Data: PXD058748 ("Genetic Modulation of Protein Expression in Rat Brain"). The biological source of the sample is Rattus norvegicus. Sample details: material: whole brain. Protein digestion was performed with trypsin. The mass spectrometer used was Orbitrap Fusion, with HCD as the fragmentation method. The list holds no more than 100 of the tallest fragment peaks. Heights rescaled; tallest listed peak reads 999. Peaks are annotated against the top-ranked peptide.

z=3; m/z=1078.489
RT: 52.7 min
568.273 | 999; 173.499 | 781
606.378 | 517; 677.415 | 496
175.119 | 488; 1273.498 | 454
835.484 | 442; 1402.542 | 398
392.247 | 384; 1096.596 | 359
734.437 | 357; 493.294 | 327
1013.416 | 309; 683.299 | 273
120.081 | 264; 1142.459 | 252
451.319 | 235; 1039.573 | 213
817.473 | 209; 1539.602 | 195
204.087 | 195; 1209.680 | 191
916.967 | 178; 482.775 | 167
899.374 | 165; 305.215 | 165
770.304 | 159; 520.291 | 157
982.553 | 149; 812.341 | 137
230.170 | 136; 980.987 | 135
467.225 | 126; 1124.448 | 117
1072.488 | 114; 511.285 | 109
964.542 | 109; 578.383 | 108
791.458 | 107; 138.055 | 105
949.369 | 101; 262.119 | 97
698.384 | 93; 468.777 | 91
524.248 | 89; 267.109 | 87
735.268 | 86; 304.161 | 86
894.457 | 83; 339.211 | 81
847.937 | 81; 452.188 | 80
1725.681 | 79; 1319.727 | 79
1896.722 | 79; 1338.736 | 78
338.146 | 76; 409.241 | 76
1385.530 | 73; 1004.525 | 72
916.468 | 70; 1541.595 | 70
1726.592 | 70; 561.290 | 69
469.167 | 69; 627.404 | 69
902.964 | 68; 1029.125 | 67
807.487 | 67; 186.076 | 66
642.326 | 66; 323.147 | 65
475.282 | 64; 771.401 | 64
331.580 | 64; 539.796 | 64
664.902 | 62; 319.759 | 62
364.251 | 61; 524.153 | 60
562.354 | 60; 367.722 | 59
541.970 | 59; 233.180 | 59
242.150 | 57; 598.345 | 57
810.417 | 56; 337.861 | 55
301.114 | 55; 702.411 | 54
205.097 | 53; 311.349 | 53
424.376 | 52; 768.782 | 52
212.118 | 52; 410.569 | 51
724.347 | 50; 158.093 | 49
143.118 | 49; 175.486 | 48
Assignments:
175.119  y1 +R
304.161  y2 +E
467.225  y3 +Y
568.273  y4 +T
683.299  y5 +D
812.341  y6 +E
899.374  y7 +S
1013.416  y8 +N
1142.459  y9 +E
1273.498  y10 +M
1402.542  y11 +E
1539.602  y12 +H
770.304  y12²⁺
1896.722  y16
392.247  b1 +[+304.2071]-S
493.294  b2 +T
606.378  b3 +L
677.415  b4 +A
734.437  b5 +G
835.484  b6 +T
982.553  b7 +F
1039.573  b8 +G
1096.596  b9 +G
1209.680  b10 +L
916.468  b16²⁺
980.987  b17²⁺ +E
158.093  y1-NH3
1124.448  y9-H2O
475.282  b2-H2O
817.473  b6-H2O
964.542  b7-H2O
1319.727  b11-H2O
364.251  a1
578.383  a3
807.487  a6
1072.488  precursor-H2O³⁺
205.097  internal FG
242.150  internal LQ
262.119  internal FGG
267.109  internal HE
301.114  internal QGD
323.147  internal NAH
338.146  internal AHE
452.188  internal NAHE
120.081  imm(F)
305.215  cleaved tag
Suggested sequence: [+304.2071]-STLAGTFGGLQGDNAHEMENSEDTYER, 99%
Modifications: a TMTpro tag on the N-terminus
Calculated monoisotopic mass: 3232.4540 Da
Bonds covered: 23 of 26
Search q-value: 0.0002
Protein match: GTP-binding protein REM 2 (Rem2, Q9WTY2)
Neutral mass: 3232.445 Da
Order not shown by the fragments: G12-A15